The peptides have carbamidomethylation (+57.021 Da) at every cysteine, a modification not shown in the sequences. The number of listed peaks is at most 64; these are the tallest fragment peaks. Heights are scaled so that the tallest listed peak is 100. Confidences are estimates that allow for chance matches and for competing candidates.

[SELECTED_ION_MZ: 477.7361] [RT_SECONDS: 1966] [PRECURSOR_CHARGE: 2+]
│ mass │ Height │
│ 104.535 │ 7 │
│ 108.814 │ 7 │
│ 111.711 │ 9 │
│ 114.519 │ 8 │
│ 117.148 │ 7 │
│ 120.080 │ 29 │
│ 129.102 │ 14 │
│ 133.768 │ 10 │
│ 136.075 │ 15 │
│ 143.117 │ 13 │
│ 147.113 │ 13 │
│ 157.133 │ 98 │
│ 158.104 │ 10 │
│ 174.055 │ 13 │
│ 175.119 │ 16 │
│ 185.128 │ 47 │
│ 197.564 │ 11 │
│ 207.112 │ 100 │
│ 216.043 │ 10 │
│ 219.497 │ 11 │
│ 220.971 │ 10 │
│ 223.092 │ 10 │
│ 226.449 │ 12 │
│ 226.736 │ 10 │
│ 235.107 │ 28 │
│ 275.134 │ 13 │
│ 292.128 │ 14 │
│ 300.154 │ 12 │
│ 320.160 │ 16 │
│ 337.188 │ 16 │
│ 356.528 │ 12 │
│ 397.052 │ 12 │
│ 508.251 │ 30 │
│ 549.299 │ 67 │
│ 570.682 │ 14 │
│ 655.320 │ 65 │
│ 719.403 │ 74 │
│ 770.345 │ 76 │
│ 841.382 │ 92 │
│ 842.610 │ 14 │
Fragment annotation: imm. F = 120.080; y1-H2O = 129.102; y1 = 147.113; a2 = 157.133; b2 = 185.128; b3 = 300.154; y2-NH3 = 320.160; y2 = 337.188; y4 = 508.251; y5 = 655.320; y6 = 770.345; y7 = 841.382
Rank 1: IADFGNW(kyn)K
Confidence in the match: very likely
Next best: none in contention
Matched intensity: 49% | Backbone bonds with an ion: 6 of 7 | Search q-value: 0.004 | Organism: Flavobacterium johnsoniae | Measured neutral mass: 953.458 Da

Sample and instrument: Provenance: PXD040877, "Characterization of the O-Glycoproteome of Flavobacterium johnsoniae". Species sampled: Flavobacterium johnsoniae UW101. The sample: strain: UW101; extract: SDS-PAGE gel bands, trypsin digest. The protease used was trypsin. The measurements were made on Orbitrap Fusion Lumos.